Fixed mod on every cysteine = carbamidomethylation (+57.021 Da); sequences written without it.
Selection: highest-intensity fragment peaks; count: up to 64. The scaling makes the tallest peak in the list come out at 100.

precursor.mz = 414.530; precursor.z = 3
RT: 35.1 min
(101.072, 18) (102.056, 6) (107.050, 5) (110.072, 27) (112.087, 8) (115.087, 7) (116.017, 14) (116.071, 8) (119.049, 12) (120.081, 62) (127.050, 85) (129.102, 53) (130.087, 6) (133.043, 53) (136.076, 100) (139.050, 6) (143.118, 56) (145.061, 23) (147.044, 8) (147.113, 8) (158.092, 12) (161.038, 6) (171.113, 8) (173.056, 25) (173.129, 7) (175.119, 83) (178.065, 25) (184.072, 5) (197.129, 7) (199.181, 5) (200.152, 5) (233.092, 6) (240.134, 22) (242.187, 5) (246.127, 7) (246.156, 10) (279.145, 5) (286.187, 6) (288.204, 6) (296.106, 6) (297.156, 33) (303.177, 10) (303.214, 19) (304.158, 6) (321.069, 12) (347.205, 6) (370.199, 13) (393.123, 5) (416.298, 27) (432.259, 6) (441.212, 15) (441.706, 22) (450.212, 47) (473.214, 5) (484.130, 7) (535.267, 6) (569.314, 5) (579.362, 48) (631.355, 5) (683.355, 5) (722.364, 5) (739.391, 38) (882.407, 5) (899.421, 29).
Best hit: GDGLCCYLKR
Confidence: 99%
Modifications: only the fixed ones
Molecular formula: C51H84N16O16S2
Share of listed intensity explained: 54%
Source protein: 17S U2 SnRNP complex component HTATSF1 (HTATSF1, O43719)
Protein positions: 182-191
Protein's organism: Homo sapiens
Residues the ladder does not order: G1-D2, G3-L4
Matched peaks:
112.087 → R-NH3 immonium
133.043 → C(cam) immonium
136.076 → Y immonium
143.118 → int GL-CO
145.061 → a(2)
158.092 → y(1)-NH3
171.113 → int GL
173.056 → b(2)
175.119 → y(1)
242.187 → int LK
286.187 → y(2)-NH3
303.214 → y(2)
321.069 → int CC
370.199 → y(5)++
416.298 → y(3)
441.706 → y(6)-NH3++
450.212 → y(6)++
484.130 → int CCY
535.267 → y(8)++
579.362 → y(4)
722.364 → y(5)-NH3
739.391 → y(5)
899.421 → y(6)

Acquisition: The sample was prepared from Homo sapiens. Experimental condition: material: peripheral blood mononuclear cells; treatment: inflammatory stimulation; extract: nuclear proteins; method: Q Exactive LC-MS/MS. Cleavage enzyme: trypsin. Fragmentation used: HCD.